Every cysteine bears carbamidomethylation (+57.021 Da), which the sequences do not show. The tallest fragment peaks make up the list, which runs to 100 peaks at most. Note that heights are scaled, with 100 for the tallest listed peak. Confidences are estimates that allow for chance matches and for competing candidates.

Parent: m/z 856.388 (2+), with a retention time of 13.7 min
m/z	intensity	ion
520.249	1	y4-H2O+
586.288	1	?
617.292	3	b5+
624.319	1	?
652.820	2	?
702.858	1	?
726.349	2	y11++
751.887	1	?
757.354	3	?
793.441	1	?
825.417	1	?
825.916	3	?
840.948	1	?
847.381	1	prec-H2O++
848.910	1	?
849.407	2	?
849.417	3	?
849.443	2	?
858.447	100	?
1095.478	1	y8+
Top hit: MEKEVHEQYEYAR (0.60)
Measured neutral mass: 1710.761 Da

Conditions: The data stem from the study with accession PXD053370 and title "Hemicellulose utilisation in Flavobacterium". Organism(s): Flavobacterium sp. F52. The sample: strain: DSM2064 (UW101); material: whole cells; medium: minimal A medium with glucose. The protein sample was treated with trypsin for digestion. Analysis was carried out on Orbitrap Fusion.